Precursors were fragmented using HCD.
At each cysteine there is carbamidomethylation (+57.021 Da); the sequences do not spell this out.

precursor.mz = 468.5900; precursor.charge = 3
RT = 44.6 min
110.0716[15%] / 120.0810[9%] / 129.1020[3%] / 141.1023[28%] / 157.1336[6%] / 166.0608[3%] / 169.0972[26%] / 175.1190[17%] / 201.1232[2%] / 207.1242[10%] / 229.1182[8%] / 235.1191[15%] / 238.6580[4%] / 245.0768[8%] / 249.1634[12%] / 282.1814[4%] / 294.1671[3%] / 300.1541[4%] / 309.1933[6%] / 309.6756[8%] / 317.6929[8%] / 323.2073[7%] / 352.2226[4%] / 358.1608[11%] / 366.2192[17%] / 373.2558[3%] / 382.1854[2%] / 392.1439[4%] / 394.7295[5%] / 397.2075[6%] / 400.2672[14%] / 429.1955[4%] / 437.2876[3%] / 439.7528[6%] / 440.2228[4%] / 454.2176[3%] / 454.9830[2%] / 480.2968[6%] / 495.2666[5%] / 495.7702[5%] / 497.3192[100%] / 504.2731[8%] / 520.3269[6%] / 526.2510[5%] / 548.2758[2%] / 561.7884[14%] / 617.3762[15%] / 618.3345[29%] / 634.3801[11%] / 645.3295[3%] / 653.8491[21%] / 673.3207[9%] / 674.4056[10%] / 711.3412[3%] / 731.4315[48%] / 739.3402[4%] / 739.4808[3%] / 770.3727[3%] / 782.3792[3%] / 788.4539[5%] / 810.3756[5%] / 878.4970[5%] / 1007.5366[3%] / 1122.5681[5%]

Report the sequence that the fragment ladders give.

A neutral mass of 1402.748 Da follows from the precursor at m/z 468.5900 with charge 3+.

From a start of water plus a proton (19.018), the y ions read from the C-terminal end:
y1 175.1190: +156.1012 = R
y3 400.2672: +225.1482 = a gap (could be K + P, in either order)
y4 497.3192: +97.0520 = P
y5 634.3801: +137.0609 = H
y6 731.4315: +97.0514 = P
y7 878.4970: +147.0655 = F
y8 1007.5366: +129.0396 = E
y9 1122.5681: +115.0315 = D
Gap from the last y ion to MH+: 281.19 = an open gap

b ladder from the N-terminus, baseline proton = 1.007:
b2 169.0972: +168.0899 = a gap (could be A + P, in either order)
b3 282.1814: +113.0842 = L/I
b4 397.2075: +115.0261 = D
b5 526.2510: +129.0435 = E
b6 673.3207: +147.0697 = F
b7 770.3727: +97.0520 = P

These singly charged ions give only part of the sequence: [168.0899]LDEFPHP[225.1482]R. L is written for L/I.

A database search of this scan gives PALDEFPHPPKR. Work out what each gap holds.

PA weighs 168.090, for the gap of 168.0899.
PK weighs 225.148, for the gap of 225.1482.
The peptide's calculated mass is 1402.736 Da.

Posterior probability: 90%
Marked peaks: 175.1190 y1 +R | 400.2672 y3 +PK | 497.3192 y4 +P | 249.1634 y4^2+ | 634.3801 y5 +H | 317.6929 y5^2+ | 731.4315 y6 +P | 366.2192 y6^2+ | 878.4970 y7 +F | 439.7528 y7^2+ | 1007.5366 y8 +E | 504.2731 y8^2+ | 1122.5681 y9 +D | 561.7884 y9^2+ | 618.3345 y10^2+ +L | 653.8491 y11^2+ +A | 169.0972 b2 +PA | 282.1814 b3 +L | 397.2075 b4 +D | 526.2510 b5 +E | 673.3207 b6 +F | 770.3727 b7 +P | 454.2176 b8^2+ +H | 480.2968 y4-NH3 | 495.2666 y8-H2O^2+ | 645.3295 y11-NH3^2+ | 141.1023 a2 | 201.1232 internal LD-CO | 207.1242 internal PH-CO | 229.1182 internal LD | 235.1191 internal PH | 245.0768 internal DE | 300.1541 internal ALD | 323.2073 internal PPK | 358.1608 internal LDE | 382.1854 internal FPH | 392.1439 internal DEF | 429.1955 internal ALDE | 110.0716 immonium H | 120.0810 immonium F | 495.7702 y8-H2O^2+ M+1